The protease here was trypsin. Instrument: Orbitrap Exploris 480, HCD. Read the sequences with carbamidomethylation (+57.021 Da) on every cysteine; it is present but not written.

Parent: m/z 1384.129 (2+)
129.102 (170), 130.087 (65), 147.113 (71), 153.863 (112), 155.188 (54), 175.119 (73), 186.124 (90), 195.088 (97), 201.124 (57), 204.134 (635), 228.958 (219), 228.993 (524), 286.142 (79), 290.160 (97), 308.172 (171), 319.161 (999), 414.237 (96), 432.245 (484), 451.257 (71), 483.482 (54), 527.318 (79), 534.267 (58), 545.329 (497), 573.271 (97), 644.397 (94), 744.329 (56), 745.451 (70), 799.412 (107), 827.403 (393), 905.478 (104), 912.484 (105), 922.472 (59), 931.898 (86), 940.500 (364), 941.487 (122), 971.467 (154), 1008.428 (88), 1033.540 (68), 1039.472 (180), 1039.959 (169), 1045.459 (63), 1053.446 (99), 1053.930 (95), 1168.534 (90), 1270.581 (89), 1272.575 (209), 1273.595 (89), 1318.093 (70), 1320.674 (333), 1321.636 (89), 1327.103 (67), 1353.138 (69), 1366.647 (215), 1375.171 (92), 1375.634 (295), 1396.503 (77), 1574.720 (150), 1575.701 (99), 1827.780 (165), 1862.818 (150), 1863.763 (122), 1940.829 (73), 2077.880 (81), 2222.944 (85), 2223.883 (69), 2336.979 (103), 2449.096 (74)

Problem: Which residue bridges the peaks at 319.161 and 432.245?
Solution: The gap amounts to 113.084; the matching residue is leucine or isoleucine (L/I) at residue mass 113.084.

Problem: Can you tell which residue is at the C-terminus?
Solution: K, lysine.

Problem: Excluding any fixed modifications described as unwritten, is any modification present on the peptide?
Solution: Yes, specifically deamidation on N24.

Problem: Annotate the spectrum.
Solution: 319.161 is y3; 204.134 is y2; 545.329 is y5; 432.245 is y4; 827.403 is b8; 940.500 is b9; 1375.634 is prec-NH3(2+); 1272.575 is b12; 1039.472 is y19(2+); 308.172 is HIG internal; 129.102 is y1-H2O; 1827.780 is y17; 1574.720 is b15; 799.412 is a8; 905.478 is y8; 1053.446 is b20-H2O(2+); 573.271 is b6-H2O; 414.237 is y4-H2O; 1053.930 is b20-NH3(2+); 644.397 is y6; 186.124 is y2-H2O; 931.898 is b18(2+); 2222.944 is b21; 2077.880 is y19; 286.142 is b3; 2449.096 is b23; 1940.829 is y18; 147.113 is y1; 1318.093 is y25-NH3(2+); 745.451 is y7; 1033.540 is y10; 130.087 is y1-NH3; 922.472 is b9-H2O; 201.124 is a2

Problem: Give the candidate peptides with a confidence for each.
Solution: DLGFTGVHIGCDTSNCGACTVLLN[+0.9840]GK (confidence 99%)

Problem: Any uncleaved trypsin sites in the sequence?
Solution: There are none.

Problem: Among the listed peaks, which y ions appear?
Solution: y1, y2, y3, y4, y5, y6, y7, y8, y10, y17, y18 and y19.